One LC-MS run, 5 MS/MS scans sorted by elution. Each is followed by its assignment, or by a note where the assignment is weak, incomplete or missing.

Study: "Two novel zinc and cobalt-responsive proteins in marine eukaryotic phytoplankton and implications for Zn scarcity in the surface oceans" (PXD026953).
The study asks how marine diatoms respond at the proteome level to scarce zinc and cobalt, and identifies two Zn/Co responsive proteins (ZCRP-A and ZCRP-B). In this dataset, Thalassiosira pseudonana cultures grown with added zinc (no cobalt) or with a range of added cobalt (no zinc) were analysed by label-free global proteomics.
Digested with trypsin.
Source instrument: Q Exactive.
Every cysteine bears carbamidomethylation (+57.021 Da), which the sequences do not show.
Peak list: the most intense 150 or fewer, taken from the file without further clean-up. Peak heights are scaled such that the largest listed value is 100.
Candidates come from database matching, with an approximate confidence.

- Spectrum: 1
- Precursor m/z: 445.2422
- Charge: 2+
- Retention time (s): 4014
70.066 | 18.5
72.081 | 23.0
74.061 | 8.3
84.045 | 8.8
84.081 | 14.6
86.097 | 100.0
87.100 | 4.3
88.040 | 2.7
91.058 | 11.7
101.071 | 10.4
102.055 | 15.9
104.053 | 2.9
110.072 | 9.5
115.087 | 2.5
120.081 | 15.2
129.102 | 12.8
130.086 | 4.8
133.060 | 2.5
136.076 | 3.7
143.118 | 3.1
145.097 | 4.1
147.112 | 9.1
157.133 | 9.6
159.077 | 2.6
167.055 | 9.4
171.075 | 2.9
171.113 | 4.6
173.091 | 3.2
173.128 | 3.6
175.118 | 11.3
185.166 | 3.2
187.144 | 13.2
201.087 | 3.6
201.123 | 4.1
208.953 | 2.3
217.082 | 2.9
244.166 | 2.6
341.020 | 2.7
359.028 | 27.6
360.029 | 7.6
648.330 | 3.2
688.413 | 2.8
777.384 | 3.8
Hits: no peptide assigned

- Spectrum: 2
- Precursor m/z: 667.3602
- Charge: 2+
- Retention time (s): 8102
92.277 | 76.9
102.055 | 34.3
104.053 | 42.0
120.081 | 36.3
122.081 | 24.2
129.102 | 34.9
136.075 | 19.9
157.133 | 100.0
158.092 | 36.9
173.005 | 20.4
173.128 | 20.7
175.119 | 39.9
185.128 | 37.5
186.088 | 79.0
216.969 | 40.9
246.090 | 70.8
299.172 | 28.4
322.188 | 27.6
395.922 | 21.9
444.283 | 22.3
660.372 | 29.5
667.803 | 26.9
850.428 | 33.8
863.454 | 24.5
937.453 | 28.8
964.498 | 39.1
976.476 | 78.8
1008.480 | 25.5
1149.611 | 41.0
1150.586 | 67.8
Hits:
#1 IAGGATFEEIGLR, 80%
Fragment matches: 175.119: y1, 863.454: y7, 964.498: y8, 1149.611: y11, 185.128: b2, 299.172: b4, 158.092: y1-NH3, 157.133: a2, 186.088: int. AGG, 102.055: imm E, 120.081: imm F

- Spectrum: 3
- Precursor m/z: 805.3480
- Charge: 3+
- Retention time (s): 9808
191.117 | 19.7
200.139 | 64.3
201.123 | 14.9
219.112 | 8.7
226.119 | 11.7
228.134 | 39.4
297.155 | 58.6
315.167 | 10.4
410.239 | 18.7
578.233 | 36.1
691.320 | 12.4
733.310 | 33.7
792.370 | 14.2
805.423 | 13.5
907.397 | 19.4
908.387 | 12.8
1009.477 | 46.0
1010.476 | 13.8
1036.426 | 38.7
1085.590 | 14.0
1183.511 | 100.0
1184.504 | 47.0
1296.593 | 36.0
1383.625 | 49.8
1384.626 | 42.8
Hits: unidentified
Seems to contain ions of: NLSIFEDTLGGCER [z=2] - 228.134: b2, 315.167: b3, 578.233: y5, 691.320: y6, 792.370: y7, 907.397: y8, 1183.511: y10, 1296.593: y11, 1383.625: y12

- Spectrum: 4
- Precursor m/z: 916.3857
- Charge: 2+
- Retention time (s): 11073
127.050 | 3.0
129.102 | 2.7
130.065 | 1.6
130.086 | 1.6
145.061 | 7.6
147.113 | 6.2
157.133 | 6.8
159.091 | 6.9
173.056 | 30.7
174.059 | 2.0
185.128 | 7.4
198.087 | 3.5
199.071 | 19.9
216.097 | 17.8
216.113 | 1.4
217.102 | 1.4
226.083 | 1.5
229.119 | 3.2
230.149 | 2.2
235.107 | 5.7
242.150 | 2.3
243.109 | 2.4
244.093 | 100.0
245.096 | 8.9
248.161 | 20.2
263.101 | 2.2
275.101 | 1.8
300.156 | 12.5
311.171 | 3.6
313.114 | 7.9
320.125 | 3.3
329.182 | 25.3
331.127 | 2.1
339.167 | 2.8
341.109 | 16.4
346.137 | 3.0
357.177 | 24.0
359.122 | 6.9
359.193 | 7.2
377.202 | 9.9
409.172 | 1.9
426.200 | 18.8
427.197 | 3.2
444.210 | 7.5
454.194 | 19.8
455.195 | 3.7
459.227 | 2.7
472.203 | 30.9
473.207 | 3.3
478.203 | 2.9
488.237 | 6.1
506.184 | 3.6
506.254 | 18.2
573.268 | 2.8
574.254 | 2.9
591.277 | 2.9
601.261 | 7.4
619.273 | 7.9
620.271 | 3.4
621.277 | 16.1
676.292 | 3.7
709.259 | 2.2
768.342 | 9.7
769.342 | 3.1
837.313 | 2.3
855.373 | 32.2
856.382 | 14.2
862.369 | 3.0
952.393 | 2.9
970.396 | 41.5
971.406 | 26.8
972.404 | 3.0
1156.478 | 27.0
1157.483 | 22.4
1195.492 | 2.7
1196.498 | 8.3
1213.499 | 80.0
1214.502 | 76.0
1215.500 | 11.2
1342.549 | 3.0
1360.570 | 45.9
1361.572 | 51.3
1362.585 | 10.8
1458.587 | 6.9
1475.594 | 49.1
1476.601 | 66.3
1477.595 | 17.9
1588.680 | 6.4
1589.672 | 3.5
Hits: no peptide assigned

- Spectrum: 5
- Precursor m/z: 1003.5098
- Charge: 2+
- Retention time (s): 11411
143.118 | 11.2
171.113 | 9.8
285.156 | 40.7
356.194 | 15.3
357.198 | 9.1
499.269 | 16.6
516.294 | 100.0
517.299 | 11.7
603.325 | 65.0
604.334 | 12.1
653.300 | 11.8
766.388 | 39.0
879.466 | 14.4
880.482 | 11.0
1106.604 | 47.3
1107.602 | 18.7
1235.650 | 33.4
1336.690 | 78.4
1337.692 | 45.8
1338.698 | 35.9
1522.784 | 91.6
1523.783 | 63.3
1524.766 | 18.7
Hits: unknown